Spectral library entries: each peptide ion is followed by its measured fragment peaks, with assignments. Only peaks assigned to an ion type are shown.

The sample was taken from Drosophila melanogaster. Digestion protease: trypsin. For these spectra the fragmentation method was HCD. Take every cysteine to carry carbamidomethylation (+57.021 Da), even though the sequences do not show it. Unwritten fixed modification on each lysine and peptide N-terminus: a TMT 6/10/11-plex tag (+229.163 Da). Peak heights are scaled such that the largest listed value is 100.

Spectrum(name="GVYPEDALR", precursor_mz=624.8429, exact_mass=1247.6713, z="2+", ions={
    112.087: (8.7, "imm R-NH3"),
    136.076: (24.3, "imm Y"),
    157.134: (11.0, "int. AL-CO"),
    158.093: (19.5, "y1-NH3"),
    175.119: (100.0, "y1"),
    185.129: (7.5, "int. AL"),
    199.108: (4.8, "int. PE-CO"),
    227.103: (9.0, "int. PE"),
    230.170: (33.5, "intact tag"),
    259.197: (5.5, "a1"),
    271.177: (14.0, "y2-NH3"),
    287.192: (24.6, "b1"),
    288.203: (3.7, "y2"),
    342.130: (44.4, "int. PED"),
    342.214: (5.7, "y3-NH3"),
    358.266: (30.6, "a2"),
    359.241: (83.4, "y3"),
    386.261: (48.9, "b2"),
    413.167: (18.5, "int. PEDA"),
    474.268: (21.4, "y4"),
    505.195: (4.2, "int. YPED"),
    521.329: (14.6, "a3"),
    526.251: (6.6, "int. PEDAL"),
    549.324: (77.7, "b3"),
    683.335: (11.8, "y6-NH3"),
    700.363: (21.4, "y6"),
    747.427: (5.6, "a5"),
    775.420: (9.6, "b5"),
    846.400: (5.0, "y7-NH3"),
    863.428: (14.5, "y7"),
    890.446: (72.8, "b6"),
    961.484: (16.5, "b7")
})
Confidence: almost certain, 99%